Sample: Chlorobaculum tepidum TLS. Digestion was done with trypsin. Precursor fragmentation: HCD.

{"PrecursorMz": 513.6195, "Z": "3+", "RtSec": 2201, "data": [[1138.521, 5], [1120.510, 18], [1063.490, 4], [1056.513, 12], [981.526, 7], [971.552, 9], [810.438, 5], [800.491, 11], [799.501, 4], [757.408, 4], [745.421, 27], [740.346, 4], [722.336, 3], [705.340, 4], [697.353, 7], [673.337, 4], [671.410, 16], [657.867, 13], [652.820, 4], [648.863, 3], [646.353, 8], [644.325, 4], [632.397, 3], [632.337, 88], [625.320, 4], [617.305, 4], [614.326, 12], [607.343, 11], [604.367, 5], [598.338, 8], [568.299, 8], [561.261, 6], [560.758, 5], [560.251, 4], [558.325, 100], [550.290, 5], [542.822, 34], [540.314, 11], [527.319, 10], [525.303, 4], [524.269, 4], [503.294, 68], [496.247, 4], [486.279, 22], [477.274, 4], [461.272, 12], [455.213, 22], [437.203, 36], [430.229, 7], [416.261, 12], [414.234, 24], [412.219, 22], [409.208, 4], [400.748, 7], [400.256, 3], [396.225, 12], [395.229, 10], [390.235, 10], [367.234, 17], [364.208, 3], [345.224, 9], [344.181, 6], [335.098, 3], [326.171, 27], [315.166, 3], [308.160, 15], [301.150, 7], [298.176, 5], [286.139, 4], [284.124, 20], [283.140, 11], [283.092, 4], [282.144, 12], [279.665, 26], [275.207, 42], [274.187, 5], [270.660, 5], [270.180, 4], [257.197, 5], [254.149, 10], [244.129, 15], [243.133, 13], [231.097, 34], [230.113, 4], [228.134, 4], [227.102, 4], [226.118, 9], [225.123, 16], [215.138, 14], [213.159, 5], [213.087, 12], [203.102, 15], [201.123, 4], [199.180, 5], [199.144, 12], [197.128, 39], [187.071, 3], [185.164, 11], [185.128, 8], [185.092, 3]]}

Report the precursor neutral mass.
1537.837 Da. Working: subtract the proton mass 1.00728 from the m/z, then multiply by 3.

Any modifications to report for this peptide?
Yes, it bears cyclisation to pyroglutamate on the N-terminus.

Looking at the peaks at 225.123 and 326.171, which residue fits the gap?
Difference 101.048, in line with threonine (T) (residue mass 101.048).

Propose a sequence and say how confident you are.
(-17.03)-QLTELGDKLPADKK
Estimated confidence: almost certain, 99%

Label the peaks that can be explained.
y2 (275.207), y3 (390.235), y4 (461.272), y5 (558.325), y5^2 (279.665), y6 (671.410), y7 (799.501), y7^2 (400.256), y9 (971.552), y9^2 (486.279), y10^2 (542.822), y11^2 (607.343), y12^2 (657.867), b2 (225.123), b3 (326.171), b4 (455.213), b5 (568.299), b6 (625.320), b7 (740.346), b9 (981.526), y2-18 (257.197), y5-18 (540.314), y5-18^2 (270.660), y9-18^2 (477.274), y11-18^2 (598.338), y12-18^2 (648.863), b3-18 (308.160), b4-18 (437.203), b5-18 (550.290), b7-18 (722.336), a2 (197.128), a3 (298.176), internal-AD (187.071), internal-TE-28 (203.102), internal-TE-18 (213.087), internal-LT (215.138), internal-TE (231.097), internal-EL (243.133), internal-DK (244.129), internal-PAD (284.124), internal-LGD (286.139), internal-GDK (301.150), internal-ADK (315.166), internal-LTE (344.181), internal-PADK (412.219), internal-LGDK (414.234)

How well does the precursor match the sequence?
With a calculated m/z of 513.6190, the error comes to +1.0 ppm.

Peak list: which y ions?
y2, y3, y4, y5, y6, y7, y9, y10, y11 and y12.